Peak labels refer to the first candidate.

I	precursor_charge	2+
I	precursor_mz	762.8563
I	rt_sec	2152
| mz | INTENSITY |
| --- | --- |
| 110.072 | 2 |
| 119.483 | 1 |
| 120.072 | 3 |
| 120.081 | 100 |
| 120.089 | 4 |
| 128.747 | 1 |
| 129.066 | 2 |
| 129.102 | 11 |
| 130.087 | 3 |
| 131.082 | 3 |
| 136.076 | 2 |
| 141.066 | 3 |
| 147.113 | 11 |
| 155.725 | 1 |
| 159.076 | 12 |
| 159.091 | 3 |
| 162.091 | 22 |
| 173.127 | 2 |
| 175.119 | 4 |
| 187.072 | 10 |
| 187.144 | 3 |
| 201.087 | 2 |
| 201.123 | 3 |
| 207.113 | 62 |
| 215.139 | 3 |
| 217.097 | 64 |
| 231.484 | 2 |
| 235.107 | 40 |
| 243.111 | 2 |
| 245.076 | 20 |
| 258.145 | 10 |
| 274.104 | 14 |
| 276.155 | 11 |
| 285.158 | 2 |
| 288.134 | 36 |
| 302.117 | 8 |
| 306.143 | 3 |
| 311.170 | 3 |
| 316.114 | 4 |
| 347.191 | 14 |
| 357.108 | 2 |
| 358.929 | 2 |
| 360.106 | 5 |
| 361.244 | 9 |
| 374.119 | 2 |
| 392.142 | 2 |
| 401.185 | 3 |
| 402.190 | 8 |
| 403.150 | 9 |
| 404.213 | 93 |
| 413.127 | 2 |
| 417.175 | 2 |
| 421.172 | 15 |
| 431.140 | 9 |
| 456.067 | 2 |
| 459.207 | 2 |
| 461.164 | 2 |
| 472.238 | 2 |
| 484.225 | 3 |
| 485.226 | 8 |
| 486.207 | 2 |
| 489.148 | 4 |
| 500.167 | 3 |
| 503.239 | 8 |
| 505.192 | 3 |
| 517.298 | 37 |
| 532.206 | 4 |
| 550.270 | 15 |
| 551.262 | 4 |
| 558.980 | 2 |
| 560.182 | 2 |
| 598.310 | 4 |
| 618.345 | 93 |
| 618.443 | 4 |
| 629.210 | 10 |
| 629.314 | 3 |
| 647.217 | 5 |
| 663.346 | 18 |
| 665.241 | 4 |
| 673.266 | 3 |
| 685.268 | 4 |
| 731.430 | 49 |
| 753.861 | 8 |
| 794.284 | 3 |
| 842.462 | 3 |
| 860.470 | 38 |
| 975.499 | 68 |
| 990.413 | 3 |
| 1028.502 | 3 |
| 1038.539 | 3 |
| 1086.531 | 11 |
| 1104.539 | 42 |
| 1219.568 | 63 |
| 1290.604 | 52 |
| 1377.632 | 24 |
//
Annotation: 120.081: imm. F, 129.066: int GA, 129.102: y_1-H2O, 130.087: y_1-NH3, 131.082: int SA-CO, 141.066: int SA-H2O, 147.113: y_1, 159.076: int SA, 187.072: int AD, 187.144: int IT-CO, 201.087: int AE, 207.113: a_2, 215.139: int IT, 217.097: b_2-H2O, 235.107: b_2, 245.076: int DE, 258.145: y_2-H2O, 274.104: int SAD, 276.155: y_2, 288.134: b_3-H2O, 306.143: b_3, 316.114: int ADE, 347.191: y_3, 360.106: int DED, 374.119: int EDE, 404.213: y_4, 421.172: b_4, 431.140: int ADED, 459.207: int DEIT, 489.148: int DEDE, 517.298: y_5, 532.206: b_5-H2O, 618.345: y_6, 665.241: b_6, 731.430: y_7, 794.284: b_7, 842.462: y_8-H2O, 860.470: y_8, 975.499: y_9, 990.413: b_9-H2O, 1086.531: y_10-H2O, 1104.539: y_10, 1219.568: y_11, 1290.604: y_12, 1377.632: y_13
Interpretation: FSADEDEITIGAEK
P(correct): 0.99
Theoretical neutral mass: 1523.6991 Da; Precursor error: -0.7 ppm; Share of listed intensity explained: 82%; Precursor neutral mass: 1523.698 Da; Residues the ladder does not order: none

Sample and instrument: The sample was taken from Homo sapiens. Acquired with HCD fragmentation.